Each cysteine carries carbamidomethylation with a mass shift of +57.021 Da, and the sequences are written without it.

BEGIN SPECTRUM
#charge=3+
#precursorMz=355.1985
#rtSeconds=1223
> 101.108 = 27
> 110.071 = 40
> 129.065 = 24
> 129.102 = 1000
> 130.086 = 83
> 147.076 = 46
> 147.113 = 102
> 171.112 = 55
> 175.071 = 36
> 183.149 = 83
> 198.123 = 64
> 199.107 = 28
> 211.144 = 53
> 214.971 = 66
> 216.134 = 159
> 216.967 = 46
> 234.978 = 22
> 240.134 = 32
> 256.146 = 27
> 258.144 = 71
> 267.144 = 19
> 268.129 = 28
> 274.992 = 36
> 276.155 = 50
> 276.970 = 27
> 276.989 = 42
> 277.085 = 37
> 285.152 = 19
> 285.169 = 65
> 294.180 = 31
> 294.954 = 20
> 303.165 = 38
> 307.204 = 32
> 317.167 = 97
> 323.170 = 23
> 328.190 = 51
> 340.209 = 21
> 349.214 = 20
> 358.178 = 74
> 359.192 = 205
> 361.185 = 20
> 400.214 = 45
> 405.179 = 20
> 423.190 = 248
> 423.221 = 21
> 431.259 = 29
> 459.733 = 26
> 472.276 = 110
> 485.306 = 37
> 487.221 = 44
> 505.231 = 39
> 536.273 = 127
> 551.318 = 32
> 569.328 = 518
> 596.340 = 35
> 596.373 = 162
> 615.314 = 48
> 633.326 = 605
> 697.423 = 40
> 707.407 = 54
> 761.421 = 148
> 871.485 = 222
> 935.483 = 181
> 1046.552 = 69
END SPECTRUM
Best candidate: KSSKPIM[Oxidation]EK
Estimated probability: 0.99
Alternative assignments: none
PTMs: oxidation on M7; Chemical formula: C45H82N12O15S; Calculated monoisotopic mass: 1062.5743 Da; Backbone bonds with an ion: 8 of 8; Stretches of unproven order: none
Peak assignments:
147.113: y1
276.155: y2
423.190: y3
536.273: y4
633.326: y5
317.167: y5^2
761.421: y6
935.483: y8
216.134: b2
303.165: b3
431.259: b4
129.102: y1-18
130.086: y1-17
258.144: y2-18
359.192: y3-64
405.179: y3-18
472.276: y4-64
569.328: y5-64
615.314: y5-18
285.169: y5-64^2
697.423: y6-64
871.485: y8-64
459.733: y8-17^2
198.123: b2-18
199.107: b2-17
285.152: b3-18
256.146: b5-17^2
101.108: a1
358.178: int(PIM[Oxidation])
487.221: int(PIM[Oxidation]E)

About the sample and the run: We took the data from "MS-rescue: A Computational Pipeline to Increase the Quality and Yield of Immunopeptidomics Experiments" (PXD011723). Sample: Homo sapiens. Proteolytic digestion was not part of the sample preparation. What were the spectra measured on? Orbitrap Fusion Lumos.